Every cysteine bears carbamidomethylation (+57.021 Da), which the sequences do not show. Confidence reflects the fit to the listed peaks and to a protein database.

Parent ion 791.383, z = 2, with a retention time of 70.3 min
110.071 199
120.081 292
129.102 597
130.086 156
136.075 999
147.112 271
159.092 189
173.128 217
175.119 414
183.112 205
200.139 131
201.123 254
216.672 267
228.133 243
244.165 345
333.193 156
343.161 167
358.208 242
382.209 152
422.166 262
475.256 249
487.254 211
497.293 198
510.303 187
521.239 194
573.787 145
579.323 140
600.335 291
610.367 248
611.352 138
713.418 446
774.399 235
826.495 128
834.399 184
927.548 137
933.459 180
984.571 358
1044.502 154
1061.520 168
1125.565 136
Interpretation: [Gln->pyro-Glu]-QFYVQVDKEEWK
Estimated confidence: 0.99
Elemental formula: C75H104N16O22
Calculated monoisotopic mass: 1580.7511 Da
Share of listed intensity explained: 40%
Bonds covered: 6 of 11
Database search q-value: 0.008
Neutral mass: 1580.751 Da
Peaks accounted for:
136.075,imm. Y
129.102,y1-H2O
120.081,imm. F
147.112,y1
422.166,b3
521.239,b4
159.092,imm. W
834.399,y6
933.459,y7
1061.520,y8
343.161,internal QVD
333.193,y2
130.086,y1-NH3
1044.502,y8-NH3

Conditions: For digestion, trypsin was used. Acquisition details: instrument Q Exactive HF-X, fragmentation HCD.